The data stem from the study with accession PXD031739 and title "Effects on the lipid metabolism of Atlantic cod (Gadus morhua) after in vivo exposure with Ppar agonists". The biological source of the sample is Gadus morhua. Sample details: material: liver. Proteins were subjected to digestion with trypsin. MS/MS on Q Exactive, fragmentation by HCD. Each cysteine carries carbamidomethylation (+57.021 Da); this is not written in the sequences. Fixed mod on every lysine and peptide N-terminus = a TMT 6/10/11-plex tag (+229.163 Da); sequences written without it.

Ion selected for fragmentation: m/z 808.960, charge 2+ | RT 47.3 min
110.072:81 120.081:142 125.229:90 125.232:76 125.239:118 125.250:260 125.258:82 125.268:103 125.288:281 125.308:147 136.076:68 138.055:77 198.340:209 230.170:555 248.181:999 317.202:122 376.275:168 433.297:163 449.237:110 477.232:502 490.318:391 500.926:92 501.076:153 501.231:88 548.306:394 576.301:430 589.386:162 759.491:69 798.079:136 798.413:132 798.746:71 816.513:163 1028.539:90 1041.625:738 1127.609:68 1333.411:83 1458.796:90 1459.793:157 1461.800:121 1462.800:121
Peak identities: y1 (376.28); y2 (433.30); y3 (490.32); y4 (589.39); y6 (759.49); y7 (816.51); y10 (1041.63); b1 (317.20); b2 (477.23); b3 (576.30); b9 (1028.54); b10 (1127.61); a2 (449.24); a3 (548.31); whole tag (230.17)
Peptide candidates:
- SCVPGAGGLVGGK: high
Modifications: only the fixed ones
Calculated monoisotopic mass: 1615.9122 Da
Explained intensity: 51%
Cleavages seen: 9 of 12
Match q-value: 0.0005
Neutral mass: 1615.905 Da
Order not fixed by the main ion series: P4-A6, G8-L9